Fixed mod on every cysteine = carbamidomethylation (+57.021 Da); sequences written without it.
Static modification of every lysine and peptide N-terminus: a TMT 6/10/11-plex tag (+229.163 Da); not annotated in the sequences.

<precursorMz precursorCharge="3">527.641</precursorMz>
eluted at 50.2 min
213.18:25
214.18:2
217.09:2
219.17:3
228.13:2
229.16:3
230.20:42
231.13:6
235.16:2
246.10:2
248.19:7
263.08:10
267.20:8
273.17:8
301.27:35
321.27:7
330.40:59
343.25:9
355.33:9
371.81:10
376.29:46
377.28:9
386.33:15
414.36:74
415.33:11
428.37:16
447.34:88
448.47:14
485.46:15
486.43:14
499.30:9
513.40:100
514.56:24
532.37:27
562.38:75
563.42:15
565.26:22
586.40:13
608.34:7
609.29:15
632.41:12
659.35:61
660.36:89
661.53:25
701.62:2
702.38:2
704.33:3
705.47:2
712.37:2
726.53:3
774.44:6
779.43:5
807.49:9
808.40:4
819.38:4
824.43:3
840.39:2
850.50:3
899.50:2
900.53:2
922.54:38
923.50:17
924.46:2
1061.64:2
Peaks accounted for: a1 (273.17) | b1 (301.27) | y4²⁺ (330.40) | y1 (376.29) | y1 13C (377.28) | a2 (386.33) | b2 (414.36) | b2 13C (415.33) | y2 (447.34) | y2 13C (448.47) | a3 (485.46) | b3 (513.40) | b3 13C (514.56) | y3 (562.38) | y3 13C (563.42) | y4 (659.35) | b4 (660.36) | b4 13C (661.53) | y5 (774.44) | b5 (807.49) | b5 13C (808.40) | b6 (922.54) | b6 13C (923.50)
Rank 1: AIVFFDPDAK
Confidence: confident, 99%
Molecular formula: C70[13C]8H119N13[15N]2O19 | Calculated monoisotopic mass: 1579.9016 Da | Explained intensity: 72% | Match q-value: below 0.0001 | Measured neutral mass: 1579.901 Da

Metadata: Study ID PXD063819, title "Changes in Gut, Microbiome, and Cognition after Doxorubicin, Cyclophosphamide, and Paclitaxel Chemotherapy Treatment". Organism of origin: Mus musculus. Digestion of the proteins employed trypsin. Mass spectrometer used: Orbitrap Eclipse. The fragment scans are low resolution (about ±0.5 m/z).